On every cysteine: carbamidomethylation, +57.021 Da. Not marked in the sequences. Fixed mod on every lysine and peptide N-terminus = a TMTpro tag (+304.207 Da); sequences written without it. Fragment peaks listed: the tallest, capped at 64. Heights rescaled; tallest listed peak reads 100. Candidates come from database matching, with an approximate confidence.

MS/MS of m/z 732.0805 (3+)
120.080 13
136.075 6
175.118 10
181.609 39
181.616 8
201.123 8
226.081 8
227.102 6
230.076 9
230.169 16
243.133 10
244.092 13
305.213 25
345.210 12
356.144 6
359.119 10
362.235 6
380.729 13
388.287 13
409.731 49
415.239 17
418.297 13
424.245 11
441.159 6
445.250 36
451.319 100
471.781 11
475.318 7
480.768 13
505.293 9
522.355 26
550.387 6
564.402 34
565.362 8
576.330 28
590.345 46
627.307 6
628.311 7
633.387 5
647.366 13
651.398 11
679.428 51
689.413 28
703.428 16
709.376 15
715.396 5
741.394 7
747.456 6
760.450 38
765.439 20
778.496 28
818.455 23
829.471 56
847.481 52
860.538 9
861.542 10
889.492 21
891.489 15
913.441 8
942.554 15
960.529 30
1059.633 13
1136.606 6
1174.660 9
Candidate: AEALEAAIENLNEAK (90%)
Formula: C83[13C]14H162N20[15N]4O32; Matched intensity: 28%; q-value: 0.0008; Species: Homo sapiens; Stretches of unproven order: A1-E2, I8-L11
Peak annotations:
m/z 305.213: whole tag
m/z 451.319: y1
m/z 505.293: b2
m/z 522.355: y2
m/z 576.330: b3
m/z 633.387: y3-H2O
m/z 651.398: y3
m/z 689.413: b4
m/z 765.439: y4
m/z 818.455: b5
m/z 889.492: b6
m/z 960.529: b7
Apparently also in the isolation window: GIDLGSLVDNEVDLK, charge 3, m/z 732.42; its peaks: b2 475.318, y2 564.402, b3 590.345, y3 679.428, b4 703.428, b5 760.450, y4 778.496, b6 847.481, b8 1059.633, y7 1136.606, b9 1174.660

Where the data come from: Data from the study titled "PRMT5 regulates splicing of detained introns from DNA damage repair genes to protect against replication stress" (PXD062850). This one is from Homo sapiens. Recorded for this sample: material: Merkel cell carcinoma cells. Protease: trypsin. Measured on Orbitrap Eclipse (HCD).